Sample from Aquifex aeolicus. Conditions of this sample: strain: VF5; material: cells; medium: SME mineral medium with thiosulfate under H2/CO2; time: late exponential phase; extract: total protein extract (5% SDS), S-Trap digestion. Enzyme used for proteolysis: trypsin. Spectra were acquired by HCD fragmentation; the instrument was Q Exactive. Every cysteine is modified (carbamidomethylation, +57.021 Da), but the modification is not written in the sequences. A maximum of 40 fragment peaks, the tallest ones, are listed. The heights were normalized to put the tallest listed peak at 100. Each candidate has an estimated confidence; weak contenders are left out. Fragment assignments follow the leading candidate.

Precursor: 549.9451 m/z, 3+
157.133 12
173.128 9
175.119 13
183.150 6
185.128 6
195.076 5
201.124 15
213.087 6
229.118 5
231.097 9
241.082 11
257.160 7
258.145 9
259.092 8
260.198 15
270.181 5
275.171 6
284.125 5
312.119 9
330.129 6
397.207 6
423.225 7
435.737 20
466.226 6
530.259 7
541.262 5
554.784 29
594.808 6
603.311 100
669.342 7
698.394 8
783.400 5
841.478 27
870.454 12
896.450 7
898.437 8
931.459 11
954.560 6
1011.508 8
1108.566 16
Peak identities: 275.171: y2 | 783.400: y6 | 1011.508: y8 | 1108.566: y9 | 554.784: y9^2 | 603.311: y10^2 | 259.092: b2 | 330.129: b3 | 257.160: y2-H2O | 258.145: y2-NH3 | 241.082: b2-H2O | 312.119: b3-H2O | 231.097: a2 | 157.133: int. AL-CO | 185.128: int. AL | 201.124: int. LD-CO | 229.118: int. LD | 423.225: int. PPLD
Peptide call: EEALPPLDEELHQK, 99%
PTMs: none
Calculated monoisotopic mass: 1646.8152 Da
Mass error: -1.0 ppm
Matched intensity: 58%
Bond coverage: 7 of 13
Order not shown by the fragments: L7-D8, E9-H12, Q13-K14